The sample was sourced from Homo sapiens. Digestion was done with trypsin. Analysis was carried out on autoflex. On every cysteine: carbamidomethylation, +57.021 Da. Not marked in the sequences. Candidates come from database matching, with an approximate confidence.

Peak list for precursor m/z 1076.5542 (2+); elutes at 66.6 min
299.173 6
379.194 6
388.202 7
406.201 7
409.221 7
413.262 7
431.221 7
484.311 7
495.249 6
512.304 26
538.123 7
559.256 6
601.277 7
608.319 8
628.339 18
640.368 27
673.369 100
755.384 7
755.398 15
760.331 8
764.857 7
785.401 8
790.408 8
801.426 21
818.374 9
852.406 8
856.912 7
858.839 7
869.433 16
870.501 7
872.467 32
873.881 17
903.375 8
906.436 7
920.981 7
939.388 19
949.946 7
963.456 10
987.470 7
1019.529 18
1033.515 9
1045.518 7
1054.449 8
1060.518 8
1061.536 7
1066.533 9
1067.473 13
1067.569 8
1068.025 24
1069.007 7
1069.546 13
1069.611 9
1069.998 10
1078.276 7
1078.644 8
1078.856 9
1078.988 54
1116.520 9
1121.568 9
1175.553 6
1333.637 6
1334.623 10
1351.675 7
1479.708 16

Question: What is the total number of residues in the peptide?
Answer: The peptide is 19 residues long.

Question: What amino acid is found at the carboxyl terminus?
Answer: Lysine (K).

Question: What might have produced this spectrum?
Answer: LLDGIQDNYTFAQPGIQMK 0.90

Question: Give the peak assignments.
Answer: internal-GIQ (299.17), y3-H2O (388.20), a5 (484.31), b5 (512.30), b6 (640.37), y6 (673.37), b7 (755.40), y7 (801.43), b8-NH3 (852.41), b8 (869.43), y8 (872.47), y17++ (963.46), y9 (1019.53), parent-NH3++ (1068.03), b10-NH3 (1116.52), b12-H2O (1333.64), b12-NH3 (1334.62), b13 (1479.71)

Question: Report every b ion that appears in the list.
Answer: b5, b6, b7, b8 and b13.